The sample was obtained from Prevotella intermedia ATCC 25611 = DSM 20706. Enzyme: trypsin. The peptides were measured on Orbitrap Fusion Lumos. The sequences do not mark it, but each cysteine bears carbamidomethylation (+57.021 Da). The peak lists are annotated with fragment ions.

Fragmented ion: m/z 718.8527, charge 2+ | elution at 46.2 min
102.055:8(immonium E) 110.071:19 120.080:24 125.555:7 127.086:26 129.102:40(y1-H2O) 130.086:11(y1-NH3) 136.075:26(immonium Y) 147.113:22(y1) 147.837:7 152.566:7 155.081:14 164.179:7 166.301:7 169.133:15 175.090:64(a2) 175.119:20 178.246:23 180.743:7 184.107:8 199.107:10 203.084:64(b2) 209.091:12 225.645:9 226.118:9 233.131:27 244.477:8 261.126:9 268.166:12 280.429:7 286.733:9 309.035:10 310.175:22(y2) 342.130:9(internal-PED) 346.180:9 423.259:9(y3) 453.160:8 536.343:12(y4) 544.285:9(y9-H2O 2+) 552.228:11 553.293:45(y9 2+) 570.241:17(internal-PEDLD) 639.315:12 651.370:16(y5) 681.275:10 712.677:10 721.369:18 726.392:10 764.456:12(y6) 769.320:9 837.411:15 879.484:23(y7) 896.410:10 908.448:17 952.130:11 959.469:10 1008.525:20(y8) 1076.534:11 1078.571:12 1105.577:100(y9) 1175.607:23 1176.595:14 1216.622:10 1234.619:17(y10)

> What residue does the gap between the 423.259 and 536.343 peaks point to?
The peaks are 113.084 apart, matching leucine or isoleucine (L/I) with residue mass 113.084.

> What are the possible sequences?
AMEPEDLDLLYK (confident, 99%)

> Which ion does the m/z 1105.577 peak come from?
Identity of m/z 1105.577: y9 - the last 9 residues (PEDLDLLYK), charge 1+.

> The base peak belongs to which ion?
The identity of the m/z 1105.577 peak is y9: the last 9 residues (PEDLDLLYK), charge 1+.

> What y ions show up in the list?
y1, y2, y3, y4, y5, y6, y7, y8, y9 and y10.

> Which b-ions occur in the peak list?
b2.